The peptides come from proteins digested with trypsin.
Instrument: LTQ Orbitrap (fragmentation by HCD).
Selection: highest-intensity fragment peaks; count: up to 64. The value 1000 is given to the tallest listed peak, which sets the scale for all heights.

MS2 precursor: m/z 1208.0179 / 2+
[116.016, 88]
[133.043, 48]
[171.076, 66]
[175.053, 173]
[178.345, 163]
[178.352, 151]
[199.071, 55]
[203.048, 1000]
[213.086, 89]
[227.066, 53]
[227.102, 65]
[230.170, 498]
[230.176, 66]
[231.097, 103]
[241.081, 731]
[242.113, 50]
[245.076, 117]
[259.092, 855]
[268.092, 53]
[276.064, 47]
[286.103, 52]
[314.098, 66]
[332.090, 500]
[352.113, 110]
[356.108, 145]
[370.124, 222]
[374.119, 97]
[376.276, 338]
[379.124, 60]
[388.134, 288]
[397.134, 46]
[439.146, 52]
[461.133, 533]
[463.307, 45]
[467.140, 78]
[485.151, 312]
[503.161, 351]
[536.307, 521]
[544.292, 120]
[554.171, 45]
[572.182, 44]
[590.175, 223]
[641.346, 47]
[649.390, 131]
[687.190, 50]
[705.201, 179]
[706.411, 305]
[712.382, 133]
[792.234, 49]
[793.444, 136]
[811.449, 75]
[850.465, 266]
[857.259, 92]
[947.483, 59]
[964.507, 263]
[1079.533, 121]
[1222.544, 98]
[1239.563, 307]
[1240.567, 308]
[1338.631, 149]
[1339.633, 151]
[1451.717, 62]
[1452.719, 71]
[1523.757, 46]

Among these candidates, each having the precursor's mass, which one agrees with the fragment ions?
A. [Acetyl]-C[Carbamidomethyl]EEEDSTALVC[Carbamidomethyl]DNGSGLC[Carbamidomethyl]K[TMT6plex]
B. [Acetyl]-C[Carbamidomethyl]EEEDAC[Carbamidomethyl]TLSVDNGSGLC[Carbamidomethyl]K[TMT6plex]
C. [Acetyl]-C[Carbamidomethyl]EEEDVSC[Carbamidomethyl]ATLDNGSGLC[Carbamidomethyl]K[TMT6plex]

Option A, [Acetyl]-C[Carbamidomethyl]EEEDSTALVC[Carbamidomethyl]DNGSGLC[Carbamidomethyl]K[TMT6plex].

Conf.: 99%
Peak labels: b1+ = 203.048; internal EE = 259.092; internal EE-H2O = 241.081; b3+ = 461.133; y2+ = 536.307; b2+ = 332.090; intact tag = 230.170; internal EEED = 503.161; y1+ = 376.276; y9+ iso1 = 1240.567; y9+ = 1239.563; y4+ = 706.411; internal EEE = 388.134; y6+ = 850.465; y7+ = 964.507; b4+ = 590.175; internal EEE-H2O = 370.124; b5+ = 705.201; a1+ = 175.053; y10+ iso1 = 1339.633; y10+ = 1338.631; internal EED-H2O = 356.108; y5+ = 793.444; y3+ = 649.390; y8+ = 1079.533; internal ED = 245.076; internal EE-CO = 231.097; y9-NH3+ = 1222.544; internal EED = 374.119; y11+ iso1 = 1452.719; y11+ = 1451.717; y7-NH3+ = 947.483; internal ED-H2O = 227.066; b5-H2O+ = 687.190; b6+ = 792.234; Imm-C(cam) = 133.043; internal C[Carbamidomethyl]D = 276.064